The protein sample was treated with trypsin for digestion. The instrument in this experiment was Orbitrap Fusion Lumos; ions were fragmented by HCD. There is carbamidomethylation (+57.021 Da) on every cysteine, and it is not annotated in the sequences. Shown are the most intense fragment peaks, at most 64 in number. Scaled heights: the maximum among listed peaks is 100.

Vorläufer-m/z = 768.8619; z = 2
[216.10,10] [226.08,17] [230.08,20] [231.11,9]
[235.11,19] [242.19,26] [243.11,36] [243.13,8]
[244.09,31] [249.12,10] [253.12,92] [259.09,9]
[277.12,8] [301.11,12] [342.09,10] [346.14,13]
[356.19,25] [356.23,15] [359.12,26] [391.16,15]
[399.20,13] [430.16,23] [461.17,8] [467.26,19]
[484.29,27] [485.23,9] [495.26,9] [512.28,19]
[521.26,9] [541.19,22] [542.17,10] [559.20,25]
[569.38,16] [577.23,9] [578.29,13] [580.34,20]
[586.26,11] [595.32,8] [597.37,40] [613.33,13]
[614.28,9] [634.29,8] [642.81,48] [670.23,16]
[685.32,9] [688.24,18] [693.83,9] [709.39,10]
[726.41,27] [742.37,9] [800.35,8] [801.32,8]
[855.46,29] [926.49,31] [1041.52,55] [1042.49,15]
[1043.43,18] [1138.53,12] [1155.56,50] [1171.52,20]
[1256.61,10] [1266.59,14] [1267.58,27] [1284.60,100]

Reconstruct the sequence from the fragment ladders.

Since the precursor at m/z 768.8619 has charge 2+, its neutral mass is 1535.709 Da.

For the b series, read from the N-terminus and start from a proton (1.007):
b2 242.19: +241.18 = possibly K + L/I
b3 356.23: +114.04 = N
b4 484.29: +128.06 = Q
b5 597.37: +113.08 = L/I
b6 726.41: +129.04 = E
b7 855.46: +129.05 = E
b8 926.49: +71.03 = A
b9 1041.52: +115.03 = D
b10 1155.56: +114.04 = N
b11 1284.60: +129.04 = E
Gap from the last b ion to MH+ - H2O: 234.11 = possibly A + Y, or F + S, or H + P

What the steps support is <241.18>NQLEEADNE<234.11>; they leave the rest open. Read L as L or I.

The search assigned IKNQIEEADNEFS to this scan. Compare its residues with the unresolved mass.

- IK: calculated 241.179, observed 241.18
- FS: calculated 234.100, observed 234.11
The peptide's calculated mass is 1535.710 Da.

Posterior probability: 99%
Ion assignments: 216.10 = int(NE-CO), 226.08 = int(NE-H2O), 230.08 = int(DN), 235.11 = y2-H2O, 242.19 = b2, 243.11 = int(NQ), 243.13 = int(IE), 244.09 = int(NE), 249.12 = int(EF-CO), 253.12 = y2, 259.09 = int(EE), 277.12 = int(EF), 301.11 = int(ADN), 356.19 = int(NQI), 356.23 = b3, 359.12 = int(DNE), 391.16 = int(NEF), 430.16 = int(EADN), 467.26 = b4-NH3, 484.29 = b4, 485.23 = int(NQIE), 521.26 = b9(2+), 569.38 = a5, 578.29 = b10(2+), 580.34 = b5-NH3, 597.37 = b5, 634.29 = b11-NH3(2+), 642.81 = b11(2+), 709.39 = b6-NH3, 726.41 = b6, 855.46 = b7, 926.49 = b8, 1041.52 = b9, 1138.53 = b10-NH3, 1155.56 = b10, 1256.61 = a11, 1266.59 = b11-H2O, 1267.58 = b11-NH3, 1284.60 = b11